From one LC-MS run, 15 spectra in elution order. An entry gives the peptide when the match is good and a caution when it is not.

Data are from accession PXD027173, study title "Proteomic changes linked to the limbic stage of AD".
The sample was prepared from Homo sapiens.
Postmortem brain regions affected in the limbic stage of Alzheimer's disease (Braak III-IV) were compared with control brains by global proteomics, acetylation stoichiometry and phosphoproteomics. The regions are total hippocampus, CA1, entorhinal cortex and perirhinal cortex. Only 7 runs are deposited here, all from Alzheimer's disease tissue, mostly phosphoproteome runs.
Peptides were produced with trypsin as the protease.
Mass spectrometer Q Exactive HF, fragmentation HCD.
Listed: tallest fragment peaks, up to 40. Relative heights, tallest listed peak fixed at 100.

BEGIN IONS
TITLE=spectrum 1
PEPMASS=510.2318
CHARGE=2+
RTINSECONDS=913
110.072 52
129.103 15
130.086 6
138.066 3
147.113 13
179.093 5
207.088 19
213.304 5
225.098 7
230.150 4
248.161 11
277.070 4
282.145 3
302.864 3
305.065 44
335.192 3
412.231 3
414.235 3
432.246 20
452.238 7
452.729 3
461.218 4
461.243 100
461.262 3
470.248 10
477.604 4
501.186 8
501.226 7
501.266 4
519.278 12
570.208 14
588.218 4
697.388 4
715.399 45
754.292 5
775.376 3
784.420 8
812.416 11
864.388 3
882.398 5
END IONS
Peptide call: HS(ph)PVSPSTK, high
Matched intensity: 86% | Observed mass: 1018.449 Da | Stretches of unproven order: P3-V4
Annotated peaks: 147.113 = y1 +K, 248.161 = y2 +T, 335.192 = y3 +S, 432.246 = y4 +P, 519.278 = y5 +S, 715.399 = y7 +PV, 882.398 = y8 +S(ph), 305.065 = b2 +HS(ph), 501.186 = b4 +PV, 588.218 = b5 +S, 129.103 = y1-H2O, 130.086 = y1-NH3, 230.150 = y2-H2O, 414.235 = y4-H2O, 501.266 = y5-H2O, 697.388 = y7-H2O, 784.420 = y8-H3PO4, 864.388 = y8-H2O, 207.088 = b2-H3PO4, 570.208 = b5-H2O, 754.292 = b7-H2O, 775.376 = b8-H3PO4, 277.070 = a2, 461.243 = p-H3PO4++, 501.226 = p-H2O++, 110.072 = immonium H

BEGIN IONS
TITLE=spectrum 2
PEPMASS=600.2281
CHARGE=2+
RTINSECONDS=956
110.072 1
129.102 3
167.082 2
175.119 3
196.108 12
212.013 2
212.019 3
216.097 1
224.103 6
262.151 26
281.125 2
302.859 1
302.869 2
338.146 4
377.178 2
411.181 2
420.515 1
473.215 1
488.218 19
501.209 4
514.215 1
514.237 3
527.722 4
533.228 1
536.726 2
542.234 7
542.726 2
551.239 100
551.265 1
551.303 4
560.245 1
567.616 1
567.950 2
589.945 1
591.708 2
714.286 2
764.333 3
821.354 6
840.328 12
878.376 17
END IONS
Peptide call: GS(ph)PGGYSHDSR, high
Matched intensity: 78% | Observed mass: 1198.442 Da | Stretches of unproven order: G1-S2, Y6-S7
Annotated peaks: 175.119 = y1 +R, 262.151 = y2 +S, 377.178 = y3 +D, 514.237 = y4 +H, 764.333 = y6 +YS, 821.354 = y7 +G, 411.181 = y7++, 878.376 = y8 +G, 488.218 = y9++ +P, 224.103 = b3-H3PO4, 281.125 = b4-H3PO4, 338.146 = b5-H3PO4, 501.209 = b6-H3PO4, 840.328 = b9-H3PO4, 551.239 = p-H3PO4++, 110.072 = immonium H

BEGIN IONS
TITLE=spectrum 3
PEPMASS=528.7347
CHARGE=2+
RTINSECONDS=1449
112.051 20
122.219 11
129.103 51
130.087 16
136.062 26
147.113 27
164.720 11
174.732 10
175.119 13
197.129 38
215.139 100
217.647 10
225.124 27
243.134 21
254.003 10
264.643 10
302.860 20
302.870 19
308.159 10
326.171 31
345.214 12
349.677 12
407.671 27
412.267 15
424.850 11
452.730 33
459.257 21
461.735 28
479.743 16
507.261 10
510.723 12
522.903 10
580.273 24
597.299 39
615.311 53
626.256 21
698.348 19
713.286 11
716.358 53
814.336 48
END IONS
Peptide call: ELTSS(ph)GGPTK, high
Matched intensity: 58% | Observed mass: 1055.455 Da | Stretches of unproven order: E1-L2, P8-T9
Annotated peaks: 147.113 = y1 +K, 345.214 = y3 +PT, 459.257 = y5 +GG, 626.256 = y6 +S(ph), 713.286 = y7 +S, 814.336 = y8 +T, 407.671 = y8++, 243.134 = b2 +EL, 129.103 = y1-H2O, 130.087 = y1-NH3, 264.643 = y6-H3PO4++, 615.311 = y7-H3PO4, 308.159 = y7-H3PO4++, 716.358 = y8-H3PO4, 225.124 = b2-H2O, 326.171 = b3-H2O, 215.139 = a2, 479.743 = p-H3PO4++

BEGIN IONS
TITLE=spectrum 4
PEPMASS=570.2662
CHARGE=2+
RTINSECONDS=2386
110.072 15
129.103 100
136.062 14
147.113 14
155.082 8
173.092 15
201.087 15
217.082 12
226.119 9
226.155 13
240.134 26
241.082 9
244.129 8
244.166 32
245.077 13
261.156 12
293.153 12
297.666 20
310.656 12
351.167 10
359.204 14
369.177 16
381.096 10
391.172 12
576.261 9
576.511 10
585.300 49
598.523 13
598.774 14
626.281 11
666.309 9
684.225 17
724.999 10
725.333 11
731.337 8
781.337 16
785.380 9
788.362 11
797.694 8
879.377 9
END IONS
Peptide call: HY(ph)GGLTGLNK, fairly high
Matched intensity: 26% | Observed mass: 1138.518 Da | Stretches of unproven order: H1-Y2, G3-L8
Annotated peaks: 147.113 = y1 +K, 261.156 = y2 +N, 381.096 = b2 +HY(ph), 879.377 = b8, 129.103 = y1-H2O, 244.129 = y2-NH3, 110.072 = immonium H

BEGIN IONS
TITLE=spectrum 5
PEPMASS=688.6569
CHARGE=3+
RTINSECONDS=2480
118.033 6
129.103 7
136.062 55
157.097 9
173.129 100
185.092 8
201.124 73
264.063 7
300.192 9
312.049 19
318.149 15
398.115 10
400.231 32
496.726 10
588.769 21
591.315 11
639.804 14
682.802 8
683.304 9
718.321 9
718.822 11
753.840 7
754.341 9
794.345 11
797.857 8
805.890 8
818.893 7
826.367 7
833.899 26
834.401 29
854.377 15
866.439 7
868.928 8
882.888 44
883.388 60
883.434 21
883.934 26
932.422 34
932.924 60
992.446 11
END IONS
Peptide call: TVVGGGSAAGEGEARPST(ph)PQR, low / TVVGGGSAAGEGEARPS(ph)TPQR, very low
Positional isomers that this scan does not fully resolve.
Observed mass: 2062.949 Da
Annotated peaks, assuming the first: 400.231 = y3 +PQR, 682.802 = y12++, 718.321 = y13++ +A, 753.840 = y14++ +A, 854.377 = y17++ +GGS, 882.888 = y18++ +G, 932.422 = y19++ +V, 201.124 = b2 +TV, 300.192 = b3 +V, 833.899 = y18-H3PO4++, 883.434 = y19-H3PO4++, 173.129 = a2, 129.103 = internal-VG-CO, 157.097 = internal-VG, 185.092 = internal-PS, 683.304 = y12++ iso1, 718.822 = y13++ iso1, 754.341 = y14++ iso1, 834.401 = y18-H3PO4++ iso1, 883.388 = y18++ iso1, 883.934 = y19-H3PO4++ iso1, 932.924 = y19++ iso1

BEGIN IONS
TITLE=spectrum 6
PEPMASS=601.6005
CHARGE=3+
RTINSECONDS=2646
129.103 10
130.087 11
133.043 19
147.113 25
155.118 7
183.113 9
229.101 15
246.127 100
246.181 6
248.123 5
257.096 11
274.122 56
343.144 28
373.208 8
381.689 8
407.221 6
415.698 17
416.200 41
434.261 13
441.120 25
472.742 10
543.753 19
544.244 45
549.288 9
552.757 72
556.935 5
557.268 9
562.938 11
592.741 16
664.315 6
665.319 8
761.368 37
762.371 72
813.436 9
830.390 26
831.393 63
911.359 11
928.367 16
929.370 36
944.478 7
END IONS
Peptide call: HT(ph)EPNETTPLTEPEK, very low / HTEPNETT(ph)PLTEPEK, very low / HTEPNET(ph)TPLTEPEK, very low
Positional isomers that this scan does not fully resolve.
Observed mass: 1801.780 Da
Annotated peaks, assuming the first: 147.113 = y1 +K, 373.208 = y3 +PE, 813.436 = y7, 407.221 = y7++, 129.103 = y1-H2O, 130.087 = y1-NH3

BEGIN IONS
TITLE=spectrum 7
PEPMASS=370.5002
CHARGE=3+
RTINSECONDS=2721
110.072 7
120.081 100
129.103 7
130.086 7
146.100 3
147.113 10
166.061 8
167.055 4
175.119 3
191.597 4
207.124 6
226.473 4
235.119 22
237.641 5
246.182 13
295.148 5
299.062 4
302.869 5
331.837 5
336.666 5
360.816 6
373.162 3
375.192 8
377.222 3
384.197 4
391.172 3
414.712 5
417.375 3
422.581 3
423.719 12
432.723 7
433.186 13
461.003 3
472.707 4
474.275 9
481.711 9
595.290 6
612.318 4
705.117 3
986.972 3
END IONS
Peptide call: FPHSS(ph)PMVK, medium / FPHS(ph)SPMVK, very low
Positional isomers that this scan does not fully resolve.
Observed mass: 1108.479 Da
Annotated peaks, assuming the first: 147.113 = y1 +K, 246.182 = y2 +V, 377.222 = y3 +M, 474.275 = y4 +P, 237.641 = y4++, 433.186 = y7++ +HSS(ph), 481.711 = y8++ +P, 191.597 = b3++ +FPH, 129.103 = y1-H2O, 130.086 = y1-NH3, 384.197 = y7-H3PO4++, 432.723 = y8-H3PO4++, 472.707 = y8-H2O++, 207.124 = internal-PH-CO, 235.119 = internal-PH, 110.072 = immonium H, 120.081 = immonium F

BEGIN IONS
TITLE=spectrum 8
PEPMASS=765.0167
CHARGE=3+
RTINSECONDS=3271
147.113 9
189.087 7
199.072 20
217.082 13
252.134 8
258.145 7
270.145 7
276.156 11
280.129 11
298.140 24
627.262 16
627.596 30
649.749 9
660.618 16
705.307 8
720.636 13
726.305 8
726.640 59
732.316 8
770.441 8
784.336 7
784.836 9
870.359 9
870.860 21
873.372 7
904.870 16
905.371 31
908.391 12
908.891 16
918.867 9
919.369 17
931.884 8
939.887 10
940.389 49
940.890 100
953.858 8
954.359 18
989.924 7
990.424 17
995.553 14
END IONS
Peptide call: KLIAGAESPQPASGSS(ph)PSEEDR, low / KLIAGAESPQPASGS(ph)SPSEEDR, very low
Positional isomers that this scan does not fully resolve.
Observed mass: 2292.028 Da
Annotated peaks, assuming the first: 732.316 = y6, 649.749 = y12++, 770.441 = b8, 995.553 = b10 +PQ

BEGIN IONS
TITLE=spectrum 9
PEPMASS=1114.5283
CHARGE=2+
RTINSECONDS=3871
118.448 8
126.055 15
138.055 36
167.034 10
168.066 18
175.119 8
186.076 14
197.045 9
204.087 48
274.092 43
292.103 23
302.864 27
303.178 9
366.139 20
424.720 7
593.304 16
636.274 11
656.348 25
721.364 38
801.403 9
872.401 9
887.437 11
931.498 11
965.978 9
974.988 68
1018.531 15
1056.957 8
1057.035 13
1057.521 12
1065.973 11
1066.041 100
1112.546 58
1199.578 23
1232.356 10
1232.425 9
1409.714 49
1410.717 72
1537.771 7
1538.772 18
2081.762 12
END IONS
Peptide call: LS(ph)PQGQQPLSPQSGSPQQQR, fairly high
Matched intensity: 38% | Observed mass: 2227.042 Da | Stretches of unproven order: L1-Q6, P8-L9, P11-Q12, S13-S15, P16-Q18
Annotated peaks: 175.119 = y1 +R, 303.178 = y2 +Q, 656.348 = y5 +PQQ, 887.437 = y8 +SGS, 1112.546 = y10 +PQ, 1199.578 = y11 +S, 1409.714 = y13 +PL, 1537.771 = y14 +Q, 965.978 = y18-NH3++, 593.304 = b6-H3PO4, 721.364 = b7-H3PO4, 931.498 = b9-H3PO4, 1018.531 = b10-H3PO4, 1410.717 = y13 iso1

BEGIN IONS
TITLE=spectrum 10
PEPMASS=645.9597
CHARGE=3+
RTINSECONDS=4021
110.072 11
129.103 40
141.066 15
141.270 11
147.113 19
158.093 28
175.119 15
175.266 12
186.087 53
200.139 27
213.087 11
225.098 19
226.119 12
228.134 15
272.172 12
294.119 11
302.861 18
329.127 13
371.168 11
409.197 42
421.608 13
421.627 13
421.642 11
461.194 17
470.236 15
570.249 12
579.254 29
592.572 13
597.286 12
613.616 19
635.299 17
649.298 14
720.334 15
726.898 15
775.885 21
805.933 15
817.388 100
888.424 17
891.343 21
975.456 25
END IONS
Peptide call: NAGQVVS(ph)PQSAPAC(cam)VENK, high
Matched intensity: 60% | Observed mass: 1934.857 Da | Stretches of unproven order: N1-A2, G3-Q4, V6-Q9, C14-N17
Annotated peaks: 147.113 = y1 +K, 649.298 = y5, 720.334 = y6 +A, 817.388 = y7 +P, 409.197 = y7++, 888.424 = y8 +A, 975.456 = y9 +S, 186.087 = b2 +NA, 371.168 = b4 +GQ, 470.236 = b5 +V, 129.103 = y1-H2O, 635.299 = y12-H3PO4++, 225.098 = b3-H2O, 158.093 = a2, 200.139 = internal-QV-CO, 226.119 = internal-PQ, 228.134 = internal-QV, 329.127 = internal-PAC(cam)

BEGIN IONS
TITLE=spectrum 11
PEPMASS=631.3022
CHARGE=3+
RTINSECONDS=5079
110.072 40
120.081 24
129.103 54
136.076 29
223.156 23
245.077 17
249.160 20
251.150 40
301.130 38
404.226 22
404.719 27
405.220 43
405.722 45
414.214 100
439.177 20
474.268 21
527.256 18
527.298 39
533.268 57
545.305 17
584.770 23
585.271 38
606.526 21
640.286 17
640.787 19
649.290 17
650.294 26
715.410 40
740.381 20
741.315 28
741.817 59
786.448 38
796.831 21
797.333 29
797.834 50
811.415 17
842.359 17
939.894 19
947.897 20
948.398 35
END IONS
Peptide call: QSSAPAS(ph)PAASAAGLAGQAAK, low / QSS(ph)APASPAASAAGLAGQAAK, very low / QSSAPASPAAS(ph)AAGLAGQAAK, very low / QS(ph)SAPASPAASAAGLAGQAAK, very low
Positional isomers that this scan does not fully resolve.
Observed mass: 1890.885 Da
Annotated peaks, assuming the first: 474.268 = y5, 545.305 = y6 +A, 715.410 = y8 +GL, 786.448 = y9 +A, 129.103 = y1-H2O

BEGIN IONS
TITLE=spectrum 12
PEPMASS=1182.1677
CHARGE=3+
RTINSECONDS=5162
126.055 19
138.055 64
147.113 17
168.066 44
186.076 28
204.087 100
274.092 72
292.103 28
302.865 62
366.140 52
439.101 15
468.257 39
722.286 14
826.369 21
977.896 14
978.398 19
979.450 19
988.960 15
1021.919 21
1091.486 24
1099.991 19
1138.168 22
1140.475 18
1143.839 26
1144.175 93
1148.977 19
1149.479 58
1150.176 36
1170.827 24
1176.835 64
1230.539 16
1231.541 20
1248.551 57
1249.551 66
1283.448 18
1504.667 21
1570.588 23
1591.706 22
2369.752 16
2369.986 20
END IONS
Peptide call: GEGSSSLHASSFTPGTSPTSVSSLDEDSDSS(ph)PSHK, low / GEGSSSLHASSFTPGTSPTSVSSLDEDSDS(ph)SPSHK, very low
Positional isomers that this scan does not fully resolve.
Observed mass: 3543.481 Da
Annotated peaks, assuming the first: 147.113 = y1 +K, 468.257 = y4 +PSH, 722.286 = y6 +SS(ph), 1283.448 = y11, 1570.588 = y14 +SSL, 977.896 = y18++, 1148.977 = y22++, 826.369 = b9, 1248.551 = b13, 1099.991 = y22-H3PO4++, 1230.539 = b13-H2O, 978.398 = y18++ iso1, 1231.541 = b13-H2O iso1, 1249.551 = b13 iso1

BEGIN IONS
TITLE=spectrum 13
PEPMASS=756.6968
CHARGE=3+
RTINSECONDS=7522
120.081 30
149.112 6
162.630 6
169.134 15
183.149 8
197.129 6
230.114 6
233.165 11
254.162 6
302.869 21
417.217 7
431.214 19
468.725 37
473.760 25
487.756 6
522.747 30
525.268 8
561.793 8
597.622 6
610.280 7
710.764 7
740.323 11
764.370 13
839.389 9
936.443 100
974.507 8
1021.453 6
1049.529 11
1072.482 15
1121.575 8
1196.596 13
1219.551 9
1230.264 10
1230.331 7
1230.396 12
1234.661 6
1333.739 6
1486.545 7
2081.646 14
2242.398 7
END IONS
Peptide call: RPTPQDS(ph)PIFLPVDDTSFR, medium / RPT(ph)PQDSPIFLPVDDTSFR, very low
Positional isomers that this scan does not fully resolve.
Observed mass: 2267.069 Da
Annotated peaks, assuming the first: 740.323 = y6, 839.389 = y7 +V, 936.443 = y8 +P, 468.725 = y8++, 1049.529 = y9 +L, 525.268 = y9++, 1196.596 = y10 +F, 254.162 = b2 +RP, 1072.482 = b9, 1219.551 = b10 +F, 610.280 = b10++, 764.370 = b7-H3PO4, 431.214 = b8-H3PO4++, 974.507 = b9-H3PO4, 487.756 = b9-H3PO4++, 1121.575 = b10-H3PO4, 1234.661 = b11-H3PO4, 169.134 = internal-PV-CO, 197.129 = internal-PV, 120.081 = immonium F

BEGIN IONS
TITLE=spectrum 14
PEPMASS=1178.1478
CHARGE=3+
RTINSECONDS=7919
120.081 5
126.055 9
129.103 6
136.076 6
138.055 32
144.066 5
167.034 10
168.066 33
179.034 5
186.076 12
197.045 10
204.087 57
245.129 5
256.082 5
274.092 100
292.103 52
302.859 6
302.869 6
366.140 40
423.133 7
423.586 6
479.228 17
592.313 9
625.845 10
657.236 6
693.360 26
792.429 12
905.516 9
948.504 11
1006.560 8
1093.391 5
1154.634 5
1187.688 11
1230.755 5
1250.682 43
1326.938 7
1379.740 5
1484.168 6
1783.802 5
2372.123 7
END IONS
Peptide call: YEQDS(ph)GHDSGSEDAC(cam)FDSSQPFTLVTIGM(ox)QK, very low / YEQDSGHDS(ph)GSEDAC(cam)FDSSQPFTLVTIGM(ox)QK, very low / YEQDSGHDSGSEDAC(cam)FDS(ph)SQPFTLVTIGM(ox)QK, very low / YEQDSGHDSGS(ph)EDAC(cam)FDSSQPFTLVTIGM(ox)QK, very low
Positional isomers that this scan does not fully resolve.
Observed mass: 3531.422 Da
Annotated peaks, assuming the first: 479.228 = y4, 592.313 = y5 +I, 693.360 = y6 +T, 792.429 = y7 +V, 905.516 = y8 +L, 1006.560 = y9 +T, 1250.682 = y11 +PF, 625.845 = y11++, 129.103 = y1-H2O, 423.133 = internal-C(cam)FD, 120.081 = immonium F, 136.076 = immonium Y

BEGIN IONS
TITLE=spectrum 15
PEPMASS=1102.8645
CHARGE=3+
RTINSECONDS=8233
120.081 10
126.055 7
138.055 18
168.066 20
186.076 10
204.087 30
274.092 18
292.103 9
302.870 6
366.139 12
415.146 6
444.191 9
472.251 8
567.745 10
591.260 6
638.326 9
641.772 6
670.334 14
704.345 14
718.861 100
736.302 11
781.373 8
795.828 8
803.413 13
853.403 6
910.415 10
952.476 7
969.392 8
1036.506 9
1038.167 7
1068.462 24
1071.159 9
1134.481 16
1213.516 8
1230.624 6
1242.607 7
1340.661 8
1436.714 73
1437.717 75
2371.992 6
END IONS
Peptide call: VLSS(ph)SGSEAAVPSVC(cam)FLVPPPNQEAQEAVTR, very low / VLS(ph)SSGSEAAVPSVC(cam)FLVPPPNQEAQEAVTR, very low / VLSSS(ph)GSEAAVPSVC(cam)FLVPPPNQEAQEAVTR, very low / VLSSSGS(ph)EAAVPSVC(cam)FLVPPPNQEAQEAVTR, very low
Positional isomers that this scan does not fully resolve.
Observed mass: 3305.572 Da
Annotated peaks, assuming the first: 1242.607 = y11, 670.334 = y12++ +P, 1436.714 = y13 +P, 718.861 = y13++, 969.392 = b10, 1068.462 = b11 +V, 444.191 = internal-PSVC(cam), 591.260 = internal-PSVC(cam)F, 704.345 = internal-PSVC(cam)FL, 120.081 = immonium F, 1437.717 = y13 iso1